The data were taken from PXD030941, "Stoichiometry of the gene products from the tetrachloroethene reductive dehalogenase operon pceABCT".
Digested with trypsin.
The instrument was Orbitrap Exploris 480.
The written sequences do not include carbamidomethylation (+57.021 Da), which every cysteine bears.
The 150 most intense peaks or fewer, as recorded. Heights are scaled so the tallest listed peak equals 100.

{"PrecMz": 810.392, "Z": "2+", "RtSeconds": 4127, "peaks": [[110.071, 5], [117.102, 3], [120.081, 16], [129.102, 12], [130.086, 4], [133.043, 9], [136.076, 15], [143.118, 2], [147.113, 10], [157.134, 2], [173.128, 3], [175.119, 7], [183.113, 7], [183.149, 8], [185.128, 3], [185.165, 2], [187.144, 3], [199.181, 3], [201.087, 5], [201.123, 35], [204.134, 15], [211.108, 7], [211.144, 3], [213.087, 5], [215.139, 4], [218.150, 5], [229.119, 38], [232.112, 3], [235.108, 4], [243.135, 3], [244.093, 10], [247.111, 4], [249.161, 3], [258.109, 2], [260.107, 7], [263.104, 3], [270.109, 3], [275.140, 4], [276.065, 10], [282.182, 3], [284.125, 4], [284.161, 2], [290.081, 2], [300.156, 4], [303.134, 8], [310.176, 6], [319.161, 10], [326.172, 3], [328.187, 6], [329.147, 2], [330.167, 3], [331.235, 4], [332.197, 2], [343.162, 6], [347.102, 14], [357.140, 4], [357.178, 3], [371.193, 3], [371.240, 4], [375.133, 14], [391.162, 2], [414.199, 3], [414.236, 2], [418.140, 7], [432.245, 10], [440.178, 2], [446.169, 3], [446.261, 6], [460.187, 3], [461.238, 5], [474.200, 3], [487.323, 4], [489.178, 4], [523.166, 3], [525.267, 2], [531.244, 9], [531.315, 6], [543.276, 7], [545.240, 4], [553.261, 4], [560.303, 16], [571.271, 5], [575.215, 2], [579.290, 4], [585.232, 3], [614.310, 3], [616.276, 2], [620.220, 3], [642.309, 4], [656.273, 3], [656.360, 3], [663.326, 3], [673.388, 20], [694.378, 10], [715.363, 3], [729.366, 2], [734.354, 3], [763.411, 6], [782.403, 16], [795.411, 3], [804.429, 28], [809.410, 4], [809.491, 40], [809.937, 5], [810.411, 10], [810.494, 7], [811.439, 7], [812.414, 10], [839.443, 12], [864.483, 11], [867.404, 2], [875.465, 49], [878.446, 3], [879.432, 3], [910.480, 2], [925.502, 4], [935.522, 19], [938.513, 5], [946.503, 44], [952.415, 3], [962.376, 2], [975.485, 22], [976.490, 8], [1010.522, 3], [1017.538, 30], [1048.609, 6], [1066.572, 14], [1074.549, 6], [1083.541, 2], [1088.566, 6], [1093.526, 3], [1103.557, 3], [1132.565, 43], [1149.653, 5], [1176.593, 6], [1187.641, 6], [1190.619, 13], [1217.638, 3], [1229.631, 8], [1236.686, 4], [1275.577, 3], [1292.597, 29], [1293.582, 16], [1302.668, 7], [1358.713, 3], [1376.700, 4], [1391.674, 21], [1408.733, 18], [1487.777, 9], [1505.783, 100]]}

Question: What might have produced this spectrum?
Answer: EVVCDAAAMLNDLAK
ID confidence: very high

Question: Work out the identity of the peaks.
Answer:
147.113 y1
218.150 y2
331.235 y3
446.261 y4
560.303 y5
673.388 y6
804.429 y7
875.465 y8
946.503 y9
1017.538 y10
1132.565 y11
1292.597 y12
1391.674 y13
229.119 b2
328.187 b3
129.102 y1-H2O
130.086 y1-NH3
543.276 y5-NH3
656.360 y6-NH3
1275.577 y12-NH3
211.108 b2-H2O
310.176 b3-H2O
585.232 b5-H2O
656.273 b6-H2O
201.123 a2
258.109 internal-DAA
300.156 internal-DLA
329.147 internal-DAAA
343.162 internal-LND
347.102 internal-CDA
375.133 internal-VCD
414.199 internal-NDLA
418.140 internal-CDAA
446.169 internal-VCDA
474.200 internal-VVCD
133.043 imm(C(cam))

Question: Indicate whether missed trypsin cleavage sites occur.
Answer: No missed sites.

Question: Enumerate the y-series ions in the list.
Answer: y1, y2, y3, y4, y5, y6, y7, y8, y9, y10, y11, y12 and y13.